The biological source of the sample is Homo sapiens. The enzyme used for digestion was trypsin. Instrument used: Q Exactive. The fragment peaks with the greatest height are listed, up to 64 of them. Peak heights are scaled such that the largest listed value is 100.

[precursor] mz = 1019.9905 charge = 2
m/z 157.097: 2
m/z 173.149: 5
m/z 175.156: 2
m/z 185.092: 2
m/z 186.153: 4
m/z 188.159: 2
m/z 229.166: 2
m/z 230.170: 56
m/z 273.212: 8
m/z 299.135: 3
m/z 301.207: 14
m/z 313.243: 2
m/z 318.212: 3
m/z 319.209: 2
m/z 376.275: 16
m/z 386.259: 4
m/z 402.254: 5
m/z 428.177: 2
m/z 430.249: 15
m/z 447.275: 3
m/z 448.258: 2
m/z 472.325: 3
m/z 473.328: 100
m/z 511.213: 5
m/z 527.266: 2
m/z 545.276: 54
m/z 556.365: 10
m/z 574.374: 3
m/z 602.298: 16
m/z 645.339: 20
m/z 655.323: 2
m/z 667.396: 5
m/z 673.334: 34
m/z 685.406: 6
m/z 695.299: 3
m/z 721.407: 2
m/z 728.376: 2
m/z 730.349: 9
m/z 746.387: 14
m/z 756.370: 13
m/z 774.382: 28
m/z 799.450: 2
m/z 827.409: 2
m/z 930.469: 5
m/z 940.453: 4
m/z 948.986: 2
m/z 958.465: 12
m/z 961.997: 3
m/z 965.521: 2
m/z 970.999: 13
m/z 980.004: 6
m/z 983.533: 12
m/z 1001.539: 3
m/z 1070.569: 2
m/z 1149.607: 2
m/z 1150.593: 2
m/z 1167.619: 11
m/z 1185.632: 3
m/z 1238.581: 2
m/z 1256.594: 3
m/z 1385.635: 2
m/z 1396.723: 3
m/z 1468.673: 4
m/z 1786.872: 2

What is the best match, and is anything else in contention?
(tmt)-AEDGATPSPSNET(ph)PK(tmt)
Confidence: almost certain

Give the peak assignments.
157.097 internal PS-28, 185.092 internal PS, 230.170 intact tag, 273.212 a1, 299.135 internal PSN, 301.207 b1, 376.275 y1, 402.254 a2, 428.177 internal PSNE, 430.249 b2, 473.328 y2, 527.266 b3-18, 545.276 b3, 556.365 y3-98, 602.298 b4, 645.339 a5, 655.323 b5-18, 673.334 b5, 685.406 y4-98, 746.387 a6, 756.370 b6-18, 774.382 b6, 799.450 y5-98, 930.469 a8, 940.453 b8-18, 958.465 b8, 970.999 parent-98^2+, 983.533 y7-98, 1070.569 y8-98, 1167.619 y9-98, 1238.581 b11-18, 1256.594 b11, 1385.635 b12, 1396.723 y12-98, 1468.673 b13-98

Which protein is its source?
Myristoylated alanine-rich C-kinase substrate (MARCKS, P29966), residues 138 to 152.

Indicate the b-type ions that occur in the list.
b1, b2, b3, b4, b5, b6, b8, b11 and b12.

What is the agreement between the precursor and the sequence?
Calculated m/z: 1019.9904; error: +0.1 ppm.